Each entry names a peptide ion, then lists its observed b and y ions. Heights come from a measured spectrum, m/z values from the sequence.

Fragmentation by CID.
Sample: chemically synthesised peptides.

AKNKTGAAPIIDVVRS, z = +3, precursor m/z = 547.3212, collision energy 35
200.1394 6 b2
230.6475 3 y4(2+)
262.1510 4 y2
272.1661 2 b5(2+)
288.1610 1 y5(2+)
300.6768 3 b6(2+)
314.1823 2 b3
336.1954 2 b7(2+)
344.7030 7 y6(2+)
361.2194 22 y3
371.7140 15 b8(2+)
401.2451 2 y7(2+)
420.2403 19 b9(2+)
442.2773 21 b4
449.7715 98 y8(2+)
460.2878 36 y4
476.7823 60 b10(2+)
485.2900 26 y9(2+)
520.8086 17 y10(2+)
533.3244 22 b11(2+)
575.3148 97 y5
590.8379 20 b12(2+)
599.8431 3 y12(2+)
600.3464 3 b6
640.3721 18 b13(2+)
663.8906 33 y13(2+)
671.3835 14 b7
688.3988 100 y6
689.9062 40 b14(2+)
720.9121 66 y14(2+)
742.4206 87 b8
767.9568 25 b15(2+)
784.9596 3 y15(2+)
801.4828 20 y7
839.4734 2 b9
898.5356 24 y8
952.5574 14 b10
969.5728 1 y9

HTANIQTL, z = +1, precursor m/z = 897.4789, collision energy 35
310.1510 2 b3
361.2082 5 y3
424.1939 20 b4
474.2922 4 y4
537.2780 89 b5
588.3351 2 y5
659.3723 8 y6
665.3365 100 b6
760.4199 4 y7
766.3842 76 b7

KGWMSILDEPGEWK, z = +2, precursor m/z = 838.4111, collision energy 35
333.1921 33 y2
372.2030 4 b3
462.2347 2 y3
487.2349 2 y8(2+)
503.2435 11 b4
519.2562 4 y4
579.2866 1 b10(2+)
590.2755 7 b5
607.7974 1 b11(2+)
616.3090 100 y5
652.8132 2 y11(2+)
672.3187 3 b12(2+)
703.3596 28 b6
745.3515 74 y6
765.3583 8 b13(2+)
774.3636 5 y13(2+)
816.4437 40 b7
860.3785 33 y7
931.4706 99 b8
973.4625 52 y8
1060.5132 78 b9
1086.5466 20 y9
1157.5659 2 b10
1173.5786 41 y10
1214.5874 4 b11
1304.6191 17 y11
1343.6300 56 b12
1490.6985 5 y12
1529.7094 12 b13
1547.7198 21 y13

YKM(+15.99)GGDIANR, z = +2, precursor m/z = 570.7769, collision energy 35
175.1190 2 y1
289.1619 2 y2
292.1656 38 b2
360.1990 9 y3
425.1978 4 y8(2+)
426.6996 1 b8(2+)
439.2010 13 b3
473.2831 26 y4
483.7211 2 b9(2+)
489.2453 23 y9(2+)
496.2224 3 b4
553.2439 20 b5
588.3100 4 y5
645.3315 7 y6
668.2708 16 b6
702.3529 58 y7
781.3549 4 b7
849.3883 100 y8
852.3920 4 b8
966.4349 3 b9

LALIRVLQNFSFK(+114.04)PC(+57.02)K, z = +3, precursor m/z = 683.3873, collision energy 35
284.2025 3 b5(2+)
298.2125 8 b3
307.1435 8 y2
323.6707 3 y4(2+)
390.2787 11 b7(2+)
397.2049 16 y5(2+)
404.1962 94 y3
411.2966 7 b4
440.7209 13 y6(2+)
454.3080 16 b8(2+)
511.3295 22 b9(2+)
514.2551 27 y7(2+)
567.3977 11 b5
571.2766 43 y8(2+)
584.8637 24 b10(2+)
628.3797 30 b11(2+)
635.3058 11 y9(2+)
646.3341 54 y4
666.4661 37 b6
691.8479 1 y10(2+)
701.9139 8 b12(2+)
741.3821 7 y11(2+)
779.5502 41 b7
793.4025 66 y5
819.4327 18 y12(2+)
822.9828 21 b13(2+)
871.5092 3 b14(2+)
875.9747 41 y13(2+)
880.4346 92 y6
907.6088 34 b8
932.5167 100 y14(2+)
951.5245 22 b15(2+)
968.0353 28 y15(2+)
1021.6517 25 b9
1027.5029 11 y7
1141.5459 11 y8
1168.7201 16 b10
1255.7521 9 b11
1269.6045 2 y9
1402.8206 6 b12

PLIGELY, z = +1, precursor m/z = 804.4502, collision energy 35
295.1652 3 y2
324.2282 12 b3
381.2496 5 b4
481.2293 6 y4
510.2922 58 b5
594.3134 16 y5
623.3763 100 b6
707.3974 2 y6

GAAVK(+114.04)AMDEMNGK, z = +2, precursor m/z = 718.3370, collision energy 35
204.1343 1 y2
299.1714 8 b4
318.1772 10 y3
449.2177 11 y4
541.3093 43 b5
569.2550 41 y9(2+)
578.2603 30 y5
612.3464 21 b6
618.7892 60 y10(2+)
645.2843 7 b12(2+)
654.3077 43 y11(2+)
689.8263 8 y12(2+)
693.2872 31 y6
743.3868 17 b7
824.3277 40 y7
858.4138 21 b8
895.3648 100 y8
987.4564 8 b9
1118.4969 12 b10
1137.5027 41 y9
1232.5398 9 b11
1236.5712 3 y10
1289.5613 3 b12
1307.6083 2 y11

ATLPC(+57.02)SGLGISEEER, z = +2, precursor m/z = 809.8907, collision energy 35
304.1616 1 y2
433.2041 1 y3
562.2467 2 y4
649.2787 11 y5
667.3063 100 y12(2+)
723.8483 21 y13(2+)
762.3629 2 y6
800.3971 6 b8
819.3843 9 y7
932.4683 2 y8
970.5026 4 b10
989.4898 3 y9
1076.5219 4 y10
1236.5525 1 y11
1315.6199 1 b13
1333.6052 12 y12

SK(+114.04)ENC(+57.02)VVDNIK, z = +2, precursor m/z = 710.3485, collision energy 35
260.1969 5 y2
294.6712 13 y5(2+)
330.1772 22 b2
374.2398 26 y3
424.2207 2 y7(2+)
459.2198 24 b3
489.2667 60 y4
573.2627 8 b4
580.7537 3 b9(2+)
588.3351 48 y5
637.2957 7 b10(2+)
666.8325 13 y10(2+)
687.4036 28 y6
733.2933 7 b5
832.3618 21 b6
847.4342 27 y7
931.4302 33 b7
961.4772 63 y8
1046.4572 24 b8
1090.5198 100 y9
1160.5001 8 b9
1273.5841 16 b10

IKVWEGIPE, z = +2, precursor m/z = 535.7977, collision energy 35
242.1863 2 b2
245.1132 58 y2
415.2187 3 y4
462.2711 5 b8(2+)
479.2556 1 y8(2+)
527.3340 7 b4
656.3766 8 b5
713.3981 2 b6
730.3406 2 y6
826.4822 100 b7
829.4091 6 y7

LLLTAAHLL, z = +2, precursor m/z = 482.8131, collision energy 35
227.1754 8 b2
313.1870 100 y6(2+)
340.2595 2 b3
369.7291 2 y7(2+)
426.2711 2 y8(2+)
441.3072 2 b4
453.2820 3 y4
512.3442 2 b5
524.3191 3 y5
625.3668 7 y6
720.4403 1 b7
738.4509 18 y7

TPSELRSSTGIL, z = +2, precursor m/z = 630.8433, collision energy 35
199.1077 3 b2
245.1860 2 y2
286.1397 1 b3
302.2074 1 y3
403.2551 3 y4
415.1823 4 b4
480.2433 2 b9(2+)
490.2871 4 y5
508.7540 19 b10(2+)
528.2664 3 b5
531.7931 3 y10(2+)
565.2960 100 b11(2+)
577.3192 3 y6
580.3195 16 y11(2+)
684.3675 9 b6
733.4203 7 y7
771.3995 3 b7
846.5043 9 y8
858.4316 8 b8
959.4792 8 b9
975.5469 4 y9
1016.5007 25 b10
1062.5790 9 y10
1129.5848 6 b11

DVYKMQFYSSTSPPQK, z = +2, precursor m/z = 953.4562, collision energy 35
372.2242 11 y3
378.1660 6 b3
416.2140 3 y8(2+)
469.2769 100 y4
506.2609 8 b4
538.2495 3 b8(2+)
556.3090 22 y5
581.7655 6 b9(2+)
635.3091 6 y11(2+)
637.3014 22 b5
657.3566 11 y6
675.8054 6 b11(2+)
719.3214 6 b12(2+)
744.3887 33 y7
765.3600 72 b6
767.8478 6 b13(2+)
831.4207 75 y8
846.4085 44 y14(2+)
880.4034 11 b15(2+)
895.9427 28 y15(2+)
912.4284 39 b7
994.4840 75 y9
1075.4917 25 b8
1141.5524 64 y10
1162.5238 19 b9
1249.5558 8 b10
1269.6110 61 y11
1350.6035 17 b11
1400.6515 78 y12
1437.6355 58 b12
1528.7465 6 y13